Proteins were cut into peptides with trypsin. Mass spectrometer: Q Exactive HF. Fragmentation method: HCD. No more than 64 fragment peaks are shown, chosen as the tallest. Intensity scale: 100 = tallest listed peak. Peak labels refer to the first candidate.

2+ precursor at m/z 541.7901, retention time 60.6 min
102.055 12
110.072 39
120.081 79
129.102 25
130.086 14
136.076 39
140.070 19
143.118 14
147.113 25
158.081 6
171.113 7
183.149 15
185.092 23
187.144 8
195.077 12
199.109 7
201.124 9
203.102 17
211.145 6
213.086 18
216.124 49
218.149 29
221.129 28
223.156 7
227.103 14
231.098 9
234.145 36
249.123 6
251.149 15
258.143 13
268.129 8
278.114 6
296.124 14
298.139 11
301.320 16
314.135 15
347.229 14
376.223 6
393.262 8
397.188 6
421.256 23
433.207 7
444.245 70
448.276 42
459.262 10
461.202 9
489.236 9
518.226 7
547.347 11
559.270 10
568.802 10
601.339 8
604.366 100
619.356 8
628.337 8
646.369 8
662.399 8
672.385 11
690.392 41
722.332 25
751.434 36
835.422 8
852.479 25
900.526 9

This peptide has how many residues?
Residues: 10.

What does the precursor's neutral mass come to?
1081.566 Da, from (m/z − 1.00728) × 2.

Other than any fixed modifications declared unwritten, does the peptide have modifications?
No, none to report.

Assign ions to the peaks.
{"y(1)": 147.113, "y(2)": 234.145, "y(3)": 347.229, "y(4)": 448.276, "y(5)": 547.347, "y(6)": 604.366, "y(7)": 751.434, "y(7)++": 376.223, "y(8)": 852.479, "b(2)": 231.098, "y(1)-H2O": 129.102, "y(1)-NH3": 130.086, "b(2)-H2O": 213.086, "b(3)-H2O": 314.135, "b(4)-H2O": 461.202, "b(5)-H2O": 518.226, "a(1)": 102.055, "a(2)": 203.102, "int. GVT": 258.143, "imm. F": 120.081}

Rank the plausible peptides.
ETTFGVTLSK
Conf.: confident
Likely interfering peptide: AVLHPTAPLYDPEAK (3+), giving b(2) 171.113, y(2) 218.149, b(4) 421.256, y(4) 444.245, y(5) 559.270, b(6) 619.356, b(7) 690.392, y(6) 722.332, y(7) 835.422, b(9) 900.526